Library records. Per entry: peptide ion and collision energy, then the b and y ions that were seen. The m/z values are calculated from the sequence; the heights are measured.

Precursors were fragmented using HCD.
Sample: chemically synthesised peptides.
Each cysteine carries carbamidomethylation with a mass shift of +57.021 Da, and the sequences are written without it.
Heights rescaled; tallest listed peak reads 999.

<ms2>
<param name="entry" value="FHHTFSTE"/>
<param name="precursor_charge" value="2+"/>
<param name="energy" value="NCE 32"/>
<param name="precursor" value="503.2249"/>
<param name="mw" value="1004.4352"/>
<Mz>148.060 249.108 262.124 285.135 335.658 336.140 379.174 422.194 429.698 523.241 670.310 721.315 757.342 858.389</Mz>
<ab>999 669 50 380 110 90 160 529 90 370 190 110 200 100</ab>
<annotation>"y1" "y2" "b4 2+" "b2" "b5 2+" "y3" "b6 2+" "b3" "b7 2+" "b4" "b5" "y6" "b6" "b7"</annotation>
</ms2>

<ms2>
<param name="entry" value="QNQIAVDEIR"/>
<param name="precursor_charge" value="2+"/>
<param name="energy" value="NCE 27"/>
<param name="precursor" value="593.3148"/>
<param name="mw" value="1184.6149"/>
<Mz>175.119 243.109 288.203 371.167 417.246 472.264 484.251 529.285 532.273 555.289 631.341 702.378 815.462 943.521 1057.564</Mz>
<ab>50 180 130 150 90 10 50 10 310 10 360 999 350 180 40</ab>
<annotation>"y1" "b2" "y2" "b3" "y3" "y8 2+" "b4" "y9 2+" "y4" "b5" "y5" "y6" "y7" "y8" "y9"</annotation>
</ms2>

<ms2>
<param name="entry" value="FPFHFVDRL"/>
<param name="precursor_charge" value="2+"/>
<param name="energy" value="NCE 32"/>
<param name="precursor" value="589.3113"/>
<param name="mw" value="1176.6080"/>
<Mz>132.102 245.128 288.203 393.716 403.230 467.251 502.298 515.777 529.256 649.367 786.426 890.420 933.494 1030.547</Mz>
<ab>110 430 250 839 110 280 310 809 150 999 749 90 869 130</ab>
<annotation>"y1" "b2" "y2" "y6 2+" "y3" "y7 2+" "y4" "y8 2+" "b4" "y5" "y6" "b7" "y7" "y8"</annotation>
</ms2>

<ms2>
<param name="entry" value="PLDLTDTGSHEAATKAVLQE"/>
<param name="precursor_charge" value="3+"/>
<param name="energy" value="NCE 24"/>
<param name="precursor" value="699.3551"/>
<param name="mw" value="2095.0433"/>
<Mz>211.144 276.119 326.171 389.203 439.255 583.770 619.288 655.330 721.368 778.881 829.405 854.431 885.947 910.973 930.525 943.461 1000.003</Mz>
<ab>400 200 200 100 100 200 100 200 300 100 300 100 200 200 100 999 300</ab>
<annotation>"b2" "y2" "b3" "y3" "b4" "b11 2+" "b12 2+" "b6" "y14 2+" "y15 2+" "y16 2+" "b17 2+" "y17 2+" "b18 2+" "y9" "y18 2+" "y19 2+"</annotation>
</ms2>

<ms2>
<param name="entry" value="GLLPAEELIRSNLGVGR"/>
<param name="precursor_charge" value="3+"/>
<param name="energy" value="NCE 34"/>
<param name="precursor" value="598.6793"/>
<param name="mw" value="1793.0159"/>
<Mz>171.113 175.119 284.197 388.230 429.749 486.291 542.833 546.824 607.354 671.875 702.389 707.394 755.920 812.462 823.456 1092.641</Mz>
<ab>70 20 30 10 10 20 40 20 90 170 50 250 999 70 10 20</ab>
<annotation>"b2" "y1" "b3" "y4" "y8 2+" "y9 2+" "y10 2+" "b10 2+" "y11 2+" "y12 2+" "y7" "y13 2+" "y14 2+" "y15 2+" "b8" "b10"</annotation>
</ms2>

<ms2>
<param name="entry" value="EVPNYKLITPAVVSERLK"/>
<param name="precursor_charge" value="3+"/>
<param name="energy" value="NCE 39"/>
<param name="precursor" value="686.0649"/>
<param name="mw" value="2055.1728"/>
<Mz>147.113 229.118 260.197 366.224 416.298 499.803 545.341 550.327 632.373 727.459 731.441 830.509 844.456 901.547 998.599 1099.647 1212.731 1325.815 1453.910</Mz>
<ab>447 209 119 89 179 209 134 60 999 45 999 656 60 373 895 358 268 179 30</ab>
<annotation>"y1" "b2" "y2" "y6 2+" "y3" "y9 2+" "y4" "y10 2+" "y5" "y13 2+" "y6" "y7" "b7" "y8" "y9" "y10" "y11" "y12" "y13"</annotation>
</ms2>

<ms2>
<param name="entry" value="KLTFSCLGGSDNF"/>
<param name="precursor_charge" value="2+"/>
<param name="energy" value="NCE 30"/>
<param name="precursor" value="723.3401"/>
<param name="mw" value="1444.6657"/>
<Mz>166.086 242.186 280.129 343.234 454.239 482.188 482.750 490.302 577.334 583.779 596.231 640.801 709.315 737.365 850.449 907.471 964.492 1051.524 1166.551 1280.594</Mz>
<ab>490 270 460 270 60 50 70 400 240 110 180 90 110 430 999 430 420 270 579 240</ab>
<annotation>"y1" "b2" "y2" "b3" "b8 2+" "y4" "b9 2+" "b4" "b5" "b11 2+" "y6" "b12 2+" "y7" "b6" "b7" "b8" "b9" "b10" "b11" "b12"</annotation>
</ms2>

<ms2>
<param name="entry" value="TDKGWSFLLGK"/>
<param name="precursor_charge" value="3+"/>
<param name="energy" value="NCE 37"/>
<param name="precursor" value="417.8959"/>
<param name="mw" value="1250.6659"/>
<Mz>147.113 204.134 217.082 317.218 345.177 402.198 430.302 577.371 588.278 664.403 675.310 822.378 907.504</Mz>
<ab>270 999 40 539 30 50 250 50 30 30 50 10 10</ab>
<annotation>"y1" "y2" "b2" "y3" "b3" "b4" "y4" "y5" "b5" "y6" "b6" "b7" "y8"</annotation>
</ms2>

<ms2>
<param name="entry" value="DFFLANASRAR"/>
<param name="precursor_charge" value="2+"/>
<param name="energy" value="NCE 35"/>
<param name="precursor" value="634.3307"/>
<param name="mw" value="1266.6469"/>
<Mz>175.119 246.156 263.103 337.688 373.207 410.171 429.749 489.289 503.283 523.255 547.275 560.326 576.817 594.292 674.369 745.406 858.490 1022.505</Mz>
<ab>999 120 859 60 90 509 100 60 190 80 70 70 729 60 160 280 180 60</ab>
<annotation>"y1" "y2" "b2" "y6 2+" "y7 2+" "b3" "y8 2+" "y4" "y9 2+" "b4" "b10 2+" "y5" "y10 2+" "b5" "y6" "y7" "y8" "b9"</annotation>
</ms2>

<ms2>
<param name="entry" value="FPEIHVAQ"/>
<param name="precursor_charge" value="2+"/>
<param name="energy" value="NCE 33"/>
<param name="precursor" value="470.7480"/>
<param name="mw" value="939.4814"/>
<Mz>147.076 218.114 245.128 312.661 317.182 374.171 397.214 397.713 454.241 487.255 567.325 624.314 696.367 723.382 793.420 794.420</Mz>
<ab>999 589 120 90 60 110 949 430 220 70 220 400 300 80 400 200</ab>
<annotation>"y1" "y2" "b2" "b5 2+" "y3" "b3" "y7 2+" "b7 2+" "y4" "b4" "y5" "b5" "y6" "b6" "y7" "b7"</annotation>
</ms2>

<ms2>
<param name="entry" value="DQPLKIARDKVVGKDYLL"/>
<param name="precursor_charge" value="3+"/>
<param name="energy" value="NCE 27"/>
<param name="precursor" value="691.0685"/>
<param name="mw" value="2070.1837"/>
<Mz>132.102 244.093 245.186 341.146 454.230 583.338 632.872 653.380 682.406 688.898 708.393 745.440 766.446 774.965 807.461 809.488 832.478 866.030 906.529 914.010 914.556</Mz>
<ab>140 559 120 50 20 80 80 120 150 100 80 160 30 80 90 210 100 110 90 140 999</ab>
<annotation>"y1" "b2" "y2" "b3" "b4" "b10 2+" "b11 2+" "y11 2+" "b12 2+" "y12 2+" "y6" "y13 2+" "b7" "b14 2+" "y7" "y14 2+" "b15 2+" "y15 2+" "y8" "b16 2+" "y16 2+"</annotation>
</ms2>

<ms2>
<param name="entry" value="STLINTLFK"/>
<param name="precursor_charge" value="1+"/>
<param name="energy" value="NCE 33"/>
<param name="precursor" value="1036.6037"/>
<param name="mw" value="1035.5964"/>
<Mz>147.113 294.181 302.171 407.265 415.255 508.313 622.356 630.346 735.440 743.430 848.524</Mz>
<ab>210 719 999 386 561 631 736 508 298 158 210</ab>
<annotation>"y1" "y2" "b3" "y3" "b4" "y4" "y5" "b6" "y6" "b7" "y7"</annotation>
</ms2>

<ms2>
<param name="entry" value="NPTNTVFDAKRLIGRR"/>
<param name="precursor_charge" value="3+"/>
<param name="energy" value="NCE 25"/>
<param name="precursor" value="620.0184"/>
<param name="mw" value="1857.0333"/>
<Mz>175.119 212.103 485.325 616.373 665.907 716.431 773.452 823.976</Mz>
<ab>333 500 500 666 500 500 999 666</ab>
<annotation>"y1" "b2" "y8 2+" "y10 2+" "y11 2+" "y12 2+" "y13 2+" "y14 2+"</annotation>
</ms2>

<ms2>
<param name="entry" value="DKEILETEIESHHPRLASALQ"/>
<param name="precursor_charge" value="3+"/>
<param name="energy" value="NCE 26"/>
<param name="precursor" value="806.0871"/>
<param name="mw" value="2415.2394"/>
<Mz>147.076 244.129 260.160 373.172 486.256 599.340 608.831 729.894 781.378 794.416 844.939 855.505 909.461 966.003 992.564 1022.545 1079.050 1087.066 1135.592</Mz>
<ab>928 500 143 500 357 143 71 143 214 214 285 500 500 999 143 642 285 714 428</ab>
<annotation>"y1" "b2" "y2" "b3" "b4" "b5" "y11 2+" "y13 2+" "b13 2+" "y14 2+" "y15 2+" "y8" "y16 2+" "y17 2+" "y9" "y18 2+" "b19 2+" "y19 2+" "b20 2+"</annotation>
</ms2>